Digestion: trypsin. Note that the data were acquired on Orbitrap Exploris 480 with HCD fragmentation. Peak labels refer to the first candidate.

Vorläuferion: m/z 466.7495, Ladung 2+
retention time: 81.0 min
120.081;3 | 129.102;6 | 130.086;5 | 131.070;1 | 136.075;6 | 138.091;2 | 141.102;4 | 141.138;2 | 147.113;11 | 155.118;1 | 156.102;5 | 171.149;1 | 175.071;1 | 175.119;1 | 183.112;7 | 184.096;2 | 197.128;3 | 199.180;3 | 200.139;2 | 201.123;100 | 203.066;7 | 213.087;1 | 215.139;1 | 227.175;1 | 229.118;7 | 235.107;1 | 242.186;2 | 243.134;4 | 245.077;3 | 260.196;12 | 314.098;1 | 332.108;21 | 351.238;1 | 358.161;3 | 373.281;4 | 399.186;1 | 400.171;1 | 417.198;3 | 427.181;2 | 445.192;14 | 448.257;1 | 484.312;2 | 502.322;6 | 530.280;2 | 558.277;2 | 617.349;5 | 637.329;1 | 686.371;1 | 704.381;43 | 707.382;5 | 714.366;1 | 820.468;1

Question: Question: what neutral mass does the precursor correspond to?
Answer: First m/z − 1.00728, then × 2: 931.484 Da.

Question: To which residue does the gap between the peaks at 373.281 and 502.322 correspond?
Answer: Observed 129.041, residue mass 129.043, matched to glutamate (E).

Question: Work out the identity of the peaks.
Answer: 129.102 = y1-18, 130.086 = y1-17, 147.113 = y1, 175.071 = internal SD-28, 199.180 = internal LL-28, 201.123 = a2, 203.066 = internal SD, 215.139 = internal EL-28, 227.175 = internal LL, 229.118 = b2, 242.186 = y2-18, 243.134 = internal EL, 245.077 = internal DE, 260.196 = y2, 314.098 = internal SDE-18, 332.108 = internal SDE, 358.161 = internal DEL, 373.281 = y3, 445.192 = internal LSDE, 484.312 = y4-18, 502.322 = y4, 617.349 = y5, 686.371 = y6-18, 704.381 = y6

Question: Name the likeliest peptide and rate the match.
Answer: DLSDELLK (99%)

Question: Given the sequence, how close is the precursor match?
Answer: Calculated m/z: 466.7504; error: -1.9 ppm.

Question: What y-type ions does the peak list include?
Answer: y1, y2, y3, y4, y5 and y6.